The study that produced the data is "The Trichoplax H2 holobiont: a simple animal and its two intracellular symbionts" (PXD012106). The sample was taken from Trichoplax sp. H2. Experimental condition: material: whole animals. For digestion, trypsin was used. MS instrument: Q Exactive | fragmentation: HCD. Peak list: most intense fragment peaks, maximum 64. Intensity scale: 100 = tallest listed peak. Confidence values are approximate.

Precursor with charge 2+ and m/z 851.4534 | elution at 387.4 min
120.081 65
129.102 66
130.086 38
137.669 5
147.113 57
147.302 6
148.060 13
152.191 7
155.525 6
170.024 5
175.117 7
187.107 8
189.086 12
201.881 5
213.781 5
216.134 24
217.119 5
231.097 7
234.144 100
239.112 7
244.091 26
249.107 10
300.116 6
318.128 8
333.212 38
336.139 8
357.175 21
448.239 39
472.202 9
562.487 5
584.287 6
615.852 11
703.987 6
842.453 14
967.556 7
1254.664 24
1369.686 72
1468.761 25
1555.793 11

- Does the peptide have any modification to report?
  Yes, modified as follows: acetylation on the N-terminus.

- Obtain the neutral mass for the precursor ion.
  1700.892 Da [(m/z − 1.00728) × 2].

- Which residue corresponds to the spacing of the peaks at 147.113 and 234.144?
  The separation is 87.031, consistent with serine (S) at residue mass 87.032.

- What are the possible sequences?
  (ac)-SGGLDILRLTADDVSK
Match probability: 99%

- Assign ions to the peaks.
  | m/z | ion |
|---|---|
| 129.102 | y(1)-H2O |
| 130.086 | y(1)-NH3 |
| 147.113 | y(1) |
| 187.107 | int VS |
| 216.134 | y(2)-H2O |
| 217.119 | y(2)-NH3 |
| 234.144 | y(2) |
| 244.091 | b(3) |
| 333.212 | y(3) |
| 357.175 | b(4) |
| 448.239 | y(4) |
| 472.202 | b(5) |
| 615.852 | y(11)^2 |
| 842.453 | prec-H2O^2 |
| 967.556 | b(9) |
| 1254.664 | b(12) |
| 1369.686 | b(13) |
| 1468.761 | b(14) |
| 1555.793 | b(15) |

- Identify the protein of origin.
  Small ribosomal subunit protein uS2 (TRIADDRAFT_49917, B3RPX6, Trichoplax adhaerens), residues 2 to 17.